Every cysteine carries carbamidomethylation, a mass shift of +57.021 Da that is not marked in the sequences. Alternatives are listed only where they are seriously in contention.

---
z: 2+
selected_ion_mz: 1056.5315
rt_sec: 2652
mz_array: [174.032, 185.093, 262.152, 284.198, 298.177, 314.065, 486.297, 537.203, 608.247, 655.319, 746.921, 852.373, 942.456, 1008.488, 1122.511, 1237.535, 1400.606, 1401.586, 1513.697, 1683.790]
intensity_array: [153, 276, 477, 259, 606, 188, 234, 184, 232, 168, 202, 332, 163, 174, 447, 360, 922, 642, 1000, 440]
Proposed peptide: TTIIGIIYDNGVMLACDSR (99%)
Modified residues: only the fixed ones; Molecular formula: C90H150N24O30S2; Calculated mass: 2111.0391 Da; Precursor error: +4.4 ppm; Explained intensity: 77%; Cleavages seen: 10 of 18; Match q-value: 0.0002; Precursor neutral mass: 2111.048 Da; Termini: one end was not made by the enzyme
Peak identities:
b2-H2O: 185.093
y2: 262.152
internal IIG: 284.198
b3-H2O: 298.177
b5: 486.297
y4: 537.203
y5: 608.247
y7: 852.373
y10: 1122.511
y11: 1237.535
y12: 1400.606
y13: 1513.697
y15: 1683.790

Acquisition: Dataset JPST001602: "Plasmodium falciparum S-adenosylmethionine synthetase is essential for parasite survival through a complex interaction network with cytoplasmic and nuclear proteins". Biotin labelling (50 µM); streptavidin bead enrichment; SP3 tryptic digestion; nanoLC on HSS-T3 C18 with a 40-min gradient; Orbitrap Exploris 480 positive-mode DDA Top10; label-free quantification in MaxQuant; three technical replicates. Sample details: organism: Plasmodium falciparum; strain: NF54; extract: streptavidin pull-down of biotinylated proteins; method: nanoLC-MS/MS Orbitrap Exploris 480 DDA positive mode. Protease: trypsin. Fragmentation was carried out by HCD.